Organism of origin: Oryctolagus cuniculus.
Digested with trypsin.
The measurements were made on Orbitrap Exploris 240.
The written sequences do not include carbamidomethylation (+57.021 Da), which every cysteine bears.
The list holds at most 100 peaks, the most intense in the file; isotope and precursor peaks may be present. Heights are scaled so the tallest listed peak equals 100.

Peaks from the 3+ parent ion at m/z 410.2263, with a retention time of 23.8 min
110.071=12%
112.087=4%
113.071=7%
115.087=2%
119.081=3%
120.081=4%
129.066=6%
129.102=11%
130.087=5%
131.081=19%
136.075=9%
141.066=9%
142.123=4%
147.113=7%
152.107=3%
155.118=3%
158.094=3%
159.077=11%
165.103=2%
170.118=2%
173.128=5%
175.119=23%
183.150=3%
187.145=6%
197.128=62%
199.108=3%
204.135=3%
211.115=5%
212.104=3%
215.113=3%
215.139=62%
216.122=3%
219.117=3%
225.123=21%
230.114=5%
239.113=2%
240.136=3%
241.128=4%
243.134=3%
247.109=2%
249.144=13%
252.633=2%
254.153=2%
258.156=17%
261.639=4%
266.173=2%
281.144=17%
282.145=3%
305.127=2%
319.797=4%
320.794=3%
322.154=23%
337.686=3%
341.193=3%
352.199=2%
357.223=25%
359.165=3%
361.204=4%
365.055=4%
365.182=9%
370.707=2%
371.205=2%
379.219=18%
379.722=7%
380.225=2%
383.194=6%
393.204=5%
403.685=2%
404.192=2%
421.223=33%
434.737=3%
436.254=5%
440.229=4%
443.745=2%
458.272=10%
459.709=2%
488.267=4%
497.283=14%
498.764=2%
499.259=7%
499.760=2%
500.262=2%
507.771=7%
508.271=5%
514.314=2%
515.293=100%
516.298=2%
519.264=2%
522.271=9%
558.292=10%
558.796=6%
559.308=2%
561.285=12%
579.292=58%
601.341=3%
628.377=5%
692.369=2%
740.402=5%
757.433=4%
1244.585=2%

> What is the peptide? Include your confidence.
LTQEPESIRR
Probability correct: 99%
Could also be: none

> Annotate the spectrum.
* 175.119 = y1
* 266.173 = y4^2
* 757.433 = y6
* 379.219 = y6^2
* 443.745 = y7^2
* 507.771 = y8^2
* 558.292 = y9^2
* 215.139 = b2
* 158.094 = y1-17
* 514.314 = y4-17
* 740.402 = y6-17
* 370.707 = y6-17^2
* 434.737 = y7-18^2
* 498.764 = y8-18^2
* 499.259 = y8-17^2
* 197.128 = b2-18
* 519.264 = b9-17^2
* 187.145 = a2
* 357.223 = internal-SIR
* 112.087 = R-17 immonium
* 371.205 = y6-17^2 M+1
* 379.722 = y6^2 M+1
* 380.225 = y6^2 M+2
* 499.760 = y8-17^2 M+1
* 500.262 = y8-17^2 M+2
* 508.271 = y8^2 M+1
* 558.796 = y9^2 M+1

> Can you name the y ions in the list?
y1, y4, y6, y7, y8 and y9.